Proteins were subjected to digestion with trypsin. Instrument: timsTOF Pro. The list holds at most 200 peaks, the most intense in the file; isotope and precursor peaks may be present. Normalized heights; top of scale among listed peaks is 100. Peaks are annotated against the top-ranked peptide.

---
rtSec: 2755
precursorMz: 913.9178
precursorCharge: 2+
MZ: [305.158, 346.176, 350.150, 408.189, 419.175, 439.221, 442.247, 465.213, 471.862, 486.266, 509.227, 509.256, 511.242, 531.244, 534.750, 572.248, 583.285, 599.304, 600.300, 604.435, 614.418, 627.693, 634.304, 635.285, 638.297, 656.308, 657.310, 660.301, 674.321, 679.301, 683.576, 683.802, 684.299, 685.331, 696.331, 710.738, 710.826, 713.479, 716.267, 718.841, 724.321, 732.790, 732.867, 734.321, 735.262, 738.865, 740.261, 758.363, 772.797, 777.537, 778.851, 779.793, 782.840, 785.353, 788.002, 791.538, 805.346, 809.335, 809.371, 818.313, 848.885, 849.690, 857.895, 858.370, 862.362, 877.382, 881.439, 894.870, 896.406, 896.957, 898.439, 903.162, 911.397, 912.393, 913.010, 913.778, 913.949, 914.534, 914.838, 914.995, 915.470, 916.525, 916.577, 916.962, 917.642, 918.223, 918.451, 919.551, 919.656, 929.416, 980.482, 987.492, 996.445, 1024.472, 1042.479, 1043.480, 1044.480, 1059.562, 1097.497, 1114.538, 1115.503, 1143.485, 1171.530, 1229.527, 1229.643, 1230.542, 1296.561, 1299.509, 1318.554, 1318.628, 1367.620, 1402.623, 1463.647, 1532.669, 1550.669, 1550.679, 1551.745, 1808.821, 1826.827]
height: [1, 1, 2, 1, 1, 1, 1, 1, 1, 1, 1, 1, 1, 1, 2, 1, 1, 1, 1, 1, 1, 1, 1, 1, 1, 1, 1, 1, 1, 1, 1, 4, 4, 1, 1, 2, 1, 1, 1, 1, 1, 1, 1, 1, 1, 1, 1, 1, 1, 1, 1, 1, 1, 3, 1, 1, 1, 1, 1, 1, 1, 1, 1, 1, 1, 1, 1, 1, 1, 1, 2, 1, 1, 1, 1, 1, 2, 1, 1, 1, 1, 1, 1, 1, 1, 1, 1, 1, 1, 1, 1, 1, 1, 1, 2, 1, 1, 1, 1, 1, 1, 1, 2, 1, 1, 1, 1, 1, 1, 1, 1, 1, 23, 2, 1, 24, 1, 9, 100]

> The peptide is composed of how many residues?
Peptide length = 15 residues.

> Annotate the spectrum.
408.19 = y3+ | 656.31 = y5+ | 785.35 = y6+ | 898.44 = y7+ | 1229.53 = y10+ | 683.80 = y11++ | 1463.65 = y12+ | 1550.68 = y13+ | 929.42 = b8+ | 465.21 = b8++ | 1042.48 = b9+ | 1171.53 = b10+ | 638.30 = y5-H2O+ | 1097.50 = y9-NH3+ | 1532.67 = y13-H2O+ | 346.18 = b3-H2O+ | 911.40 = b8-H2O+ | 1024.47 = b9-H2O+ | 1826.83 = p+ | 679.30 = int. PHDDTI | 684.30 = y11++ iso1 | 1043.48 = b9+ iso1 | 1044.48 = b9+ iso2

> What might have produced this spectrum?
LYSPHDDTIEFTC[Carbamidomethyl]TK
P(correct): 99%

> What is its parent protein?
Complement factor H (A0A8C9YDB2, Sander lucioperca), residues 849 to 863; the same sequence is also encoded elsewhere (other genes: 2).

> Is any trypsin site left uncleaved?
No site was missed.